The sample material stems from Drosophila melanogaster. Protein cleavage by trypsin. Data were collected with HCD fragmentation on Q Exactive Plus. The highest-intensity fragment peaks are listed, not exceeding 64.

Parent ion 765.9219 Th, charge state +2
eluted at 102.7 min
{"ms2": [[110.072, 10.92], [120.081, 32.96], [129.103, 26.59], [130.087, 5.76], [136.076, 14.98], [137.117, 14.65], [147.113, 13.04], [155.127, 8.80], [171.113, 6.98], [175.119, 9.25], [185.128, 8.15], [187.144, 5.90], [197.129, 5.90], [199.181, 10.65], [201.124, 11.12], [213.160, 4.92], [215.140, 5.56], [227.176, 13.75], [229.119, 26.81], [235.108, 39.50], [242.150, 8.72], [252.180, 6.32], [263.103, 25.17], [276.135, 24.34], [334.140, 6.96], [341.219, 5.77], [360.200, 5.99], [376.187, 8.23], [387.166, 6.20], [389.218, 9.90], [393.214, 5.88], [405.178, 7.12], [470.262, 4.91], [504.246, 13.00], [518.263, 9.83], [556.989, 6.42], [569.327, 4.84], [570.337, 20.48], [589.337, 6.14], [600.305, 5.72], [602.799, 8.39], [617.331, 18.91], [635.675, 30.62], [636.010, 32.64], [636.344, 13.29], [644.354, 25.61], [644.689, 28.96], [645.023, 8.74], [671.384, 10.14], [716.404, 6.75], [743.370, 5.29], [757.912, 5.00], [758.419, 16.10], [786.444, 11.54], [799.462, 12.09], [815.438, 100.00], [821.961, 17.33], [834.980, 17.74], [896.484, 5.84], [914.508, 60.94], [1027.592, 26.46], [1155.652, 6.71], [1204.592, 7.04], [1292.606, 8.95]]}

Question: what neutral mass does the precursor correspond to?
Multiplying (m/z − 1.00728) by 2 gives a neutral mass of 1529.829 Da.

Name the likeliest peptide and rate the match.
VEFQLVGSTPIANR
Conf.: 0.99

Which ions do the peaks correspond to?
ion	m/z
y1	175.119
y3	360.200
y5	570.337
y6	671.384
y7	758.419
y8	815.438
y9	914.508
y10	1027.592
y11	1155.652
b2	229.119
b3	376.187
b4	504.246
b5	617.331
b6	716.404
y11-H2O^2	569.327
b5-NH3	600.305
a2	201.124
a5	589.337
internal IA	185.128
internal LV	213.160
internal QL	242.150
internal FQ	276.135
internal QLV	341.219
internal EFQ-H2O	387.166
internal FQL	389.218
internal EFQ	405.178
internal EFQL	518.263
F immonium	120.081

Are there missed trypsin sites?
Zero.

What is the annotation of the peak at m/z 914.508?
Identity of m/z 914.508: y9 - the last 9 residues (VGSTPIANR), charge 1+.

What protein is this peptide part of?
Membrane-associated tyrosine- and threonine-specific cdc2-inhibitory kinase (Myt1, Q9NI63), residues 431 to 444.